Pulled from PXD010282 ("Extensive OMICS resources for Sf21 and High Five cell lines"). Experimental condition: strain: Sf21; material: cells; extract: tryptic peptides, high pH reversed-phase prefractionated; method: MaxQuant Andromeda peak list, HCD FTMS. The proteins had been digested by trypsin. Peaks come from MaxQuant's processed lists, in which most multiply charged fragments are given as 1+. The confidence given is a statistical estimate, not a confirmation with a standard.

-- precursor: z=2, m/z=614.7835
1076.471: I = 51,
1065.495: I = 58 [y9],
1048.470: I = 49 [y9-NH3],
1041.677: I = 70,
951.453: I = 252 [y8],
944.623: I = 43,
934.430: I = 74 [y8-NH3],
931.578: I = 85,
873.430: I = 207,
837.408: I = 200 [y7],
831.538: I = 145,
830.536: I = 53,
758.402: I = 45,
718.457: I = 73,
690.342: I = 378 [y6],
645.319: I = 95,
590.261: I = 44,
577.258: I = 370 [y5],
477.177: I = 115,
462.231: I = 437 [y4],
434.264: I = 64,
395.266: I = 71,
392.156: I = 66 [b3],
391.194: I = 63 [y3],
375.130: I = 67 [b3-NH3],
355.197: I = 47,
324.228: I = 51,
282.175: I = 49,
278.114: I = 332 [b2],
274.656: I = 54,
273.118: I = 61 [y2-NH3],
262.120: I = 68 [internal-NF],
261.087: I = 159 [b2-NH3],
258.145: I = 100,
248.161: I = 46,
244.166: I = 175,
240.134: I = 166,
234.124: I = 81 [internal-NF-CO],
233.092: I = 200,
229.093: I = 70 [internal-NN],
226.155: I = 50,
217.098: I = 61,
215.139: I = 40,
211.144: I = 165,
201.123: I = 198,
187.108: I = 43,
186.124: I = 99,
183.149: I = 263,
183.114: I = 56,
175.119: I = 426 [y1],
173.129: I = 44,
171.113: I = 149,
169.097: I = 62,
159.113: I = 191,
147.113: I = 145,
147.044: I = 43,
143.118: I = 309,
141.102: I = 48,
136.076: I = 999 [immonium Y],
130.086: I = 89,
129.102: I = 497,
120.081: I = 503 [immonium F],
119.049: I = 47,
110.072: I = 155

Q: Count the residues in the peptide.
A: The peptide is 10 residues long.

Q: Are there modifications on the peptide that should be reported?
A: No.

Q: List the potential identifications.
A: YNNFLDATDR
Estimated confidence: 99%

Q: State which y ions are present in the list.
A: y1, y3, y4, y5, y6, y7, y8 and y9.

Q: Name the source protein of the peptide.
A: G protein-coupled receptor kinase (LOC118270229, A0A9R0DVB5, Spodoptera frugiperda), residues 81 to 90; it is shared, with other genes numbering 1.